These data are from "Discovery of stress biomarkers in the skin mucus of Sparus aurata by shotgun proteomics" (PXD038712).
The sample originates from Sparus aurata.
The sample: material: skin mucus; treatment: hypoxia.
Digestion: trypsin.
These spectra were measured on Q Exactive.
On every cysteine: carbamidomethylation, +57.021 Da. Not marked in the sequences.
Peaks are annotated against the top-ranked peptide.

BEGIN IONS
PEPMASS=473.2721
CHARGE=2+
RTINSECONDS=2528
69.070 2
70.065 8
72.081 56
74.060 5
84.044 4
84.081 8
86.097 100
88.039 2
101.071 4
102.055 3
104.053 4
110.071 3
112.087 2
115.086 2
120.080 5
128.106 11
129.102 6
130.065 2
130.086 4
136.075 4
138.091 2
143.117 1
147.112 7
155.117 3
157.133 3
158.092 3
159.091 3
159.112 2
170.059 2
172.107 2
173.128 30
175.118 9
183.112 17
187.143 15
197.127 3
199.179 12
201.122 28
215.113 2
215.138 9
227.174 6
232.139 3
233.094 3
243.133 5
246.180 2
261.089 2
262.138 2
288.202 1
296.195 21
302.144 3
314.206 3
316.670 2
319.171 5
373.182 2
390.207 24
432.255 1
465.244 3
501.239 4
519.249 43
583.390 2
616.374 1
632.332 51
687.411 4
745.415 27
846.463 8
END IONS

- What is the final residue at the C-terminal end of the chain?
  Arginine (R)

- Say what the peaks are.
  175.118 [y1 +R], 232.139 [y2 +G], 319.171 [y3 +S], 390.207 [y4 +A], 519.249 [y5 +E], 632.332 [y6 +L], 316.670 [y6++], 745.415 [y7 +I], 846.463 [y8 +T], 201.122 [b2 +VT], 314.206 [b3 +I], 158.092 [y1-NH3], 215.113 [y2-NH3], 302.144 [y3-NH3], 373.182 [y4-NH3], 501.239 [y5-H2O], 183.112 [b2-H2O], 296.195 [b3-H2O], 173.128 [a2], 187.143 [internal TI-CO], 197.127 [internal TI-H2O], 199.179 [internal IL-CO], 215.138 [internal TI], 227.174 [internal IL], 243.133 [internal LE], 72.081 [V immonium], 74.060 [T immonium], 84.044 [E-H2O immonium], 86.097 [L/I immonium], 102.055 [E immonium], 112.087 [R-NH3 immonium]

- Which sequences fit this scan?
  VTILEASGR (98%)

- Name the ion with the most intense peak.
  m/z 86.097: L/I immonium, the immonium ion of leucine or isoleucine.

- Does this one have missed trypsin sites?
  No.

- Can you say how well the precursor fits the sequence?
  Expected m/z 473.2718; deviation +0.6 ppm.

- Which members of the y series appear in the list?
  y1, y2, y3, y4, y5, y6, y7 and y8.